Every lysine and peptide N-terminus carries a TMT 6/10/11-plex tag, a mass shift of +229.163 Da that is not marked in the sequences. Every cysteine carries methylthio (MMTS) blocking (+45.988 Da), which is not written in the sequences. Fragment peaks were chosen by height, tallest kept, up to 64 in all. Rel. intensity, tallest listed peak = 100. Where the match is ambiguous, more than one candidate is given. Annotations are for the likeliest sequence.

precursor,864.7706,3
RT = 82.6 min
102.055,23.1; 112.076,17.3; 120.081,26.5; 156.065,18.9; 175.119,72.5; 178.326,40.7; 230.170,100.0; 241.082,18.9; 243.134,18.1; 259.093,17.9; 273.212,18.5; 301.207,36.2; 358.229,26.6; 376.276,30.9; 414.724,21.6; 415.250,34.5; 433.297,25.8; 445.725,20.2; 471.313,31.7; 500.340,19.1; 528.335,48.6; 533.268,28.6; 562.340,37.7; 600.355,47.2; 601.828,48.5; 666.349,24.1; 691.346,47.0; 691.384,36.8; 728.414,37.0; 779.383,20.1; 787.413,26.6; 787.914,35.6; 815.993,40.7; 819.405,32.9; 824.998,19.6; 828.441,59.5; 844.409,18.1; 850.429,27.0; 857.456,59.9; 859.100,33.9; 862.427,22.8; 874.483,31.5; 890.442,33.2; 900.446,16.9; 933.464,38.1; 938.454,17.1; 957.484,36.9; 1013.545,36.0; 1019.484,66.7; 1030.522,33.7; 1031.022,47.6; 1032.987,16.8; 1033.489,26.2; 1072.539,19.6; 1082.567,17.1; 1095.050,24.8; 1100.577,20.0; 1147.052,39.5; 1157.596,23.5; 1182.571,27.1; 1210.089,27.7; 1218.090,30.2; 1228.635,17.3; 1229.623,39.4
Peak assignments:
mz,ion
175.119,y1 +R
533.268,y4 +QTE
862.427,y7 +SLE
933.464,y8 +A
601.828,y10^2 +LR
666.349,y11^2 +E
787.413,y13^2 +IE
301.207,b1 +A
415.250,b2 +N
528.335,b3 +L
1030.522,b16^2
844.409,y7-H2O
1072.539,y9-NH3
273.212,a1
500.340,a3
859.100,parent-NH3^3
102.055,imm E
230.170,intact tag
787.914,y13^2 13C
1031.022,b16^2 13C
Likeliest peptide: ANLM[Dioxidation]QAEIEELRASLEQTER (0.90)
Mods: dioxidation on M4
Chemical formula: C104[13C]4H183N30[15N]O40S
Precursor error: -6.3 ppm
Explained intensity: 35%
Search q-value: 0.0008
From protein: Myosin-4 (Myh4, Q5SX39)
Protein positions: 1682-1701
Order not shown by the fragments: M4-E7, I8-E9, L11-R12, S14-E16, Q17-E19

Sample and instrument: Sample: Mus musculus. Sample details: strain: C57BL/6J; material: quadriceps muscle; extract: TiO2 phosphopeptide enrichment (acetyl-lysine flow-through); sex: male; mixed groups: young, aged, aged + Corylin, pooled reference. Digestion: trypsin. Acquisition instrument: Orbitrap Fusion Lumos.